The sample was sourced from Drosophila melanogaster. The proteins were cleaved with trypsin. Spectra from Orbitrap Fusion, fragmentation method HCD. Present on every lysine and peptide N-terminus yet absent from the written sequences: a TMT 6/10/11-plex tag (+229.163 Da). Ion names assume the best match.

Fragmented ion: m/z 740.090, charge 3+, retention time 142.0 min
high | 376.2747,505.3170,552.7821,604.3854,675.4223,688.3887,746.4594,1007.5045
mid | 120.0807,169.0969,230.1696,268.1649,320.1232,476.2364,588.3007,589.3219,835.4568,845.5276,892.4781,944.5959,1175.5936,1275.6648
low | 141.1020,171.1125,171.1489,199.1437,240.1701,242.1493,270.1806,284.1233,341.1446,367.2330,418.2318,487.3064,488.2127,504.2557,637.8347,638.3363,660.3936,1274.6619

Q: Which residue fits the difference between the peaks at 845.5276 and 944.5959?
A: The distance between the peaks is 99.0683, which fits the residue mass of valine (V), 99.0684.

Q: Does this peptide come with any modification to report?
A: No, nothing to report.

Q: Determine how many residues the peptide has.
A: The peptide has 17 residues.

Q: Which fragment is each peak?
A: 376.2747 -> y1, 505.3170 -> y2, 604.3854 -> y3, 675.4223 -> y4, 746.4594 -> y5, 845.5276 -> y6, 944.5959 -> y7, 476.2364 -> b2, 589.3219 -> b3, 688.3887 -> b4, 835.4568 -> b5, 892.4781 -> b6, 1007.5045 -> b7, 1175.5936 -> b9, 1274.6619 -> b10, 487.3064 -> y2-18, 660.3936 -> a4, 141.1020 -> int(PA-28), 169.0969 -> int(PA), 171.1125 -> int(AV), 171.1489 -> int(VV-28), 199.1437 -> int(VV), 242.1493 -> int(VAA), 268.1649 -> int(PAV), 270.1806 -> int(AVV), 284.1233 -> int(DPA), 320.1232 -> int(FGD), 341.1446 -> int(GDPA), 367.2330 -> int(PAVV), 120.0807 -> imm F, 230.1696 -> whole tag, 1275.6648 -> b10+i

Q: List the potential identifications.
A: MDLVFGDPAVVVAAVEK
How sure: 99%